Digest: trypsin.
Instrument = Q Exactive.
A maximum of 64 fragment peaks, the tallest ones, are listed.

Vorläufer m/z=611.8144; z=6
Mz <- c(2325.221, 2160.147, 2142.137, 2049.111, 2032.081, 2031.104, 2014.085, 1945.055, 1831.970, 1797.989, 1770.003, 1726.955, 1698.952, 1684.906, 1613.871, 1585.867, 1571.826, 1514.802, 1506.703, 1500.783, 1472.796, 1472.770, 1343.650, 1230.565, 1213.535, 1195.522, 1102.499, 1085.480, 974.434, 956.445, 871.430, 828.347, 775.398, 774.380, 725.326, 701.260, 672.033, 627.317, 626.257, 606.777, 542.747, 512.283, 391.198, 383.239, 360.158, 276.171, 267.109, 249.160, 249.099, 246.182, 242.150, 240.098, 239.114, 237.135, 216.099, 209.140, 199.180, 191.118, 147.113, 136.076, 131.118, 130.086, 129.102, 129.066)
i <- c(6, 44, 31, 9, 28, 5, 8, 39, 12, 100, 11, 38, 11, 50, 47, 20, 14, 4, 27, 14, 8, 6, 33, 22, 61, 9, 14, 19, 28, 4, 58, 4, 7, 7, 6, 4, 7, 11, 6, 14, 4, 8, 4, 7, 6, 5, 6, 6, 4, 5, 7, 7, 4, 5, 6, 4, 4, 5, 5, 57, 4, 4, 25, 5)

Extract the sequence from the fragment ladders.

The neutral mass of the precursor (m/z 611.8144, 6+) is 3664.843 Da.

y ladder as read from the C-terminus, with water plus a proton (19.018) as the base:
y1 147.113: +128.095 = K
y2 246.182: +99.069 = V
y3 383.239: +137.057 = H
y4 512.283: +129.044 = E
y5 627.317: +115.034 = D
y6 774.380: +147.063 = F
y7 871.430: +97.050 = P
y8 974.434: +103.004 = C
y9 1102.499: +128.065 = Q
y10 1230.565: +128.066 = Q
y11 1343.650: +113.085 = L/I
y12 1506.703: +163.053 = Y
Remaining mass between the last y ion and MH+: 2159.15 = unidentified residues

b series, read from the N-terminus, beginning at a proton (1.007):
b2 276.171: +275.164 = a gap (could be F + K, in either order)
b3 391.198: +115.027 = D
b? 956.445: +565.247 = unidentified residues
b? 1500.783: +544.338 = unidentified residues
b? 1613.871: +113.088 = L/I
b? 1726.955: +113.084 = L/I
b? 1797.989: +71.034 = A
b? 1945.055: +147.066 = F
b? 2032.081: +87.026 = S
b? 2160.147: +128.066 = Q

What the steps support is <gap 275.164>D<gap 565.247><gap 544.338>LLAFSQYLQQCPFDEHVK; they leave the rest open. L stands for leucine or isoleucine, which have the same mass.

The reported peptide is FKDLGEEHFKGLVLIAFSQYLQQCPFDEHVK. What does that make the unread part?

FK accounts for the 275.164 gap (calc. 275.163).
LGEEH accounts for the 565.247 gap (calc. 565.250).
FKGLV accounts for the 544.338 gap (calc. 544.337).
Total: 3664.839 Da calculated, 3664.843 Da from the precursor.

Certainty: very strong, 99%
Fragment matches: 129.10 [y1-H2O], 130.09 [y1-NH3], 136.08 [Imm-Y], 147.11 [y1], 209.14 [int(HV-CO)], 216.10 [int(SQ)], 237.14 [int(HV)], 239.11 [int(EH-CO)], 242.15 [int(LQ)], 246.18 [y2], 249.10 [int(EH-H2O)], 267.11 [int(EH)], 276.17 [b2], 360.16 [int(PFD)], 383.24 [y3], 391.20 [b3], 512.28 [y4], 542.75 [y9-H2O++], 606.78 [y10-H2O++], 626.26 [int(PFDEH)], 627.32 [y5], 725.33 [int(PFDEHV)], 774.38 [y6], 871.43 [y7], 956.45 [b8], 974.43 [y8], 1085.48 [y9-NH3], 1102.50 [y9], 1213.54 [y10-NH3], 1230.57 [y10], 1343.65 [y11], 1472.80 [a13], 1500.78 [b13], 1506.70 [y12], 1585.87 [a14], 1613.87 [b14], 1698.95 [a15], 1726.96 [b15], 1770.00 [a16], 1797.99 [b16], 1945.06 [b17], 2014.09 [b18-H2O], 2032.08 [b18], 2142.14 [b19-H2O], 2160.15 [b19]